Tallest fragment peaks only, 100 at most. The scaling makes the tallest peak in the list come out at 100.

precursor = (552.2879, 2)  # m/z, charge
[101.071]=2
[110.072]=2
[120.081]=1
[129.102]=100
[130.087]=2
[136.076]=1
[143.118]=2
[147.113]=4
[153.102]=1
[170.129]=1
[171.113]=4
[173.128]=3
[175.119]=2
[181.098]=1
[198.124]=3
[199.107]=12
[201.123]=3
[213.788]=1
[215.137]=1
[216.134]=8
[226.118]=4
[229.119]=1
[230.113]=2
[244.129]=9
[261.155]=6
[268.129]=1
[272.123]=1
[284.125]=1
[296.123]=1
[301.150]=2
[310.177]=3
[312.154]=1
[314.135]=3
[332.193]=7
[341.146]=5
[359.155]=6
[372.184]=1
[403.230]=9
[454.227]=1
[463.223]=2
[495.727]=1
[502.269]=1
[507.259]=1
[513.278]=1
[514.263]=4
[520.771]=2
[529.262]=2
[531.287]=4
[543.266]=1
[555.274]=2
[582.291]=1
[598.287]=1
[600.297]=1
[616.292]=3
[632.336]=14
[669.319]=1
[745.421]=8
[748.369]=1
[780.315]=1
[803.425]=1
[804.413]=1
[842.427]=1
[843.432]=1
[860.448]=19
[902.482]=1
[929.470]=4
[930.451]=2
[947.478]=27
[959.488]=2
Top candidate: [+57.0215]-VSDLTQAANK
Certainty: likely
Observed mass: 1102.561 Da
Identified fragments: {"129.102": "a(1)+", "947.478": "y(9)+", "860.448": "y(8)+", "632.336": "y(6)+", "403.230": "y(4)+", "244.129": "b(2)+", "745.421": "y(7)+", "216.134": "a(2)+", "332.193": "y(3)+", "261.155": "y(2)+", "359.155": "b(3)+", "341.146": "b(3)-H2O+", "531.287": "y(5)+", "147.113": "y(1)+", "929.470": "y(9)-H2O+", "514.263": "y(5)-NH3+", "226.118": "b(2)-H2O+", "201.123": "DL-CO internal", "301.150": "TQA internal", "230.113": "TQ internal", "930.451": "y(9)-NH3+", "130.087": "y(1)-NH3+", "101.071": "immonium Q", "555.274": "b(5)-H2O+", "215.137": "LT internal", "229.119": "DL internal", "454.227": "b(4)-H2O+", "842.427": "y(8)-H2O+"}

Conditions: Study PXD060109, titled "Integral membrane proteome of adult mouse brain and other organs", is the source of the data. The sample under study is from Mus musculus. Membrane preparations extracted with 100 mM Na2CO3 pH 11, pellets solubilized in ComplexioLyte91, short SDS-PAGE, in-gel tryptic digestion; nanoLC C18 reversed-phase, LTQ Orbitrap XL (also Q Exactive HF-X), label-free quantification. Experimental condition: genotype: wild type; material: bladder; extract: integral membrane fraction (carbonate-extracted); time: adult. Proteins were digested with trypsin.